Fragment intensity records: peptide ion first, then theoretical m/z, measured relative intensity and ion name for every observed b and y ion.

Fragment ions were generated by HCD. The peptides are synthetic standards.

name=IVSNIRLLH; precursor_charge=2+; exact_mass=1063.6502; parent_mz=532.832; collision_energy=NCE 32
156.077 [49] = y1
213.160 [14] = b2
269.161 [4] = y2
300.192 [1] = b3
382.245 [1] = y3
426.756 [13] = y7++
476.290 [14] = y8++
538.346 [5] = y4
651.430 [4] = y5
683.420 [4] = b6
765.473 [8] = y6
796.504 [9] = b7
852.505 [100] = y7
909.588 [18] = b8
951.573 [20] = y8

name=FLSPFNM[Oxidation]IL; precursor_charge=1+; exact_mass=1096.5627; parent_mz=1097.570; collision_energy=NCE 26
348.192 [1] = b3
392.221 [2] = y3
445.245 [1] = b4
506.264 [6] = y4
592.313 [2] = b5
750.385 [100] = y6
837.417 [37] = y7
853.391 [21] = b7
966.475 [20] = b8

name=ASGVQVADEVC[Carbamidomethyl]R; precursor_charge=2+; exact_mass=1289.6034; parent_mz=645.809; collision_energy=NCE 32
159.076 [6] = b2
175.119 [12] = y1
216.098 [12] = b3
315.166 [18] = b4
335.150 [10] = y2
375.166 [1] = y6++
434.218 [11] = y3
443.225 [10] = b5
488.729 [2] = y8++
542.293 [5] = b6
563.261 [31] = y4
678.288 [32] = y5
749.325 [100] = y6
848.393 [74] = y7
976.452 [69] = y8
1075.520 [3] = y9
1132.542 [6] = y10

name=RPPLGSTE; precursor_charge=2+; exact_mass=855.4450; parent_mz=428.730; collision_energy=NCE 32
148.060 [100] = y1
249.108 [41] = y2
254.161 [28] = b2
261.163 [4] = b5++
464.298 [35] = b4
521.319 [80] = b5
608.352 [52] = b6
709.399 [38] = b7

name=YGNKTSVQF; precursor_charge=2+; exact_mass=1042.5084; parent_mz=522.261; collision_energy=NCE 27
166.086 [88] = y1
221.092 [19] = b2
294.145 [31] = y2
335.135 [8] = b3
375.693 [12] = b7++
439.722 [36] = b8++
463.230 [12] = b4
564.278 [13] = b5
651.310 [30] = b6
750.378 [100] = b7
823.431 [16] = y7
878.437 [54] = b8
880.452 [26] = y8

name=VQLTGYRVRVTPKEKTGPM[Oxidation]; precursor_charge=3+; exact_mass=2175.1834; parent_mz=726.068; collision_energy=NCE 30
166.053 [45] = y1
228.134 [50] = b2
263.106 [86] = y2
320.127 [45] = y3
421.175 [23] = y4
537.314 [23] = b9++
549.270 [14] = y5
637.372 [18] = b11++
814.468 [18] = b14++
878.515 [64] = b15++
929.039 [23] = b16++
957.550 [100] = b17++
975.035 [23] = y17++

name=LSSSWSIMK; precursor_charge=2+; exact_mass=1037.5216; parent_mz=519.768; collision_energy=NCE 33
147.113 [48] = y1
201.123 [37] = b2
278.153 [30] = y2
391.237 [16] = y3
478.269 [35] = y4
561.267 [5] = b5
648.299 [4] = b6
664.349 [27] = y5
751.381 [29] = y6
838.413 [90] = y7
925.445 [100] = y8